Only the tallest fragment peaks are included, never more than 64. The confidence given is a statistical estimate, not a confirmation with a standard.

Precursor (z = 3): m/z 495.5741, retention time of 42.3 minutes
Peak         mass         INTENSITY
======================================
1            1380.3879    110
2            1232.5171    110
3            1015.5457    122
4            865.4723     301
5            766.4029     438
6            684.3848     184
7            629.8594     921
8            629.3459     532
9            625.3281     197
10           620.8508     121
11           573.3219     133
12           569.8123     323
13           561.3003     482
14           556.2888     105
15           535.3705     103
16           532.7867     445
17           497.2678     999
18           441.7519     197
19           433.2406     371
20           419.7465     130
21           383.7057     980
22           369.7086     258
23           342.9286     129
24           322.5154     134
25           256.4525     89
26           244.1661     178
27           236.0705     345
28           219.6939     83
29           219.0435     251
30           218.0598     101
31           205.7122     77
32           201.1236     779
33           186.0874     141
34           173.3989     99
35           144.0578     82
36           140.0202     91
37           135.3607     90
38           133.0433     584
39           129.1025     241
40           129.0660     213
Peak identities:
- 129.0660: AG internal
- 133.0433: C(cam) immonium
- 186.0874: GQ internal
- 218.0598: y2-H2O
- 236.0705: y2
- 383.7057: b6++
- 433.2406: b7++
- 497.2678: b8++
- 532.7867: b9++
- 561.3003: b10++
- 625.3281: b11++
- 629.3459: b5
- 766.4029: b6
- 865.4723: b7
Ranked matches:
#1 MREIVHVQAGQC[+57.0215]G 99%
Modifications: carbamidomethylation on C12 | Formula: C60H101N21O19S2 | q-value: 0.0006 | Protein's organism: Trichoplusia ni | Measured neutral mass: 1483.700 Da | Specificity: one end was not made by the enzyme | Residues whose order the peaks leave open: M1-V5, C12-G13

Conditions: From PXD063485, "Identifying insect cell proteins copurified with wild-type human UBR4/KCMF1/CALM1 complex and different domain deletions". The biological material was derived from Trichoplusia ni. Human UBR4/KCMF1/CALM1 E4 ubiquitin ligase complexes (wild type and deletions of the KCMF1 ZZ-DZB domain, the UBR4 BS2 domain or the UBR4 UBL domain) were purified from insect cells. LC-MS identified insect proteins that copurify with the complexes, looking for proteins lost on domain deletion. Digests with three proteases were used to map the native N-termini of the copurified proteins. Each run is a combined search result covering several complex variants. Experimental condition: strain: High Five cells; material: purified recombinant human UBR4/KCMF1/CALM1 complex with copurified insect proteins; extract: HisTrap affinity and size-exclusion purification. Enzymatic digestion was performed using Asp-N. Mass spectrometer Orbitrap Exploris 480, fragmentation HCD.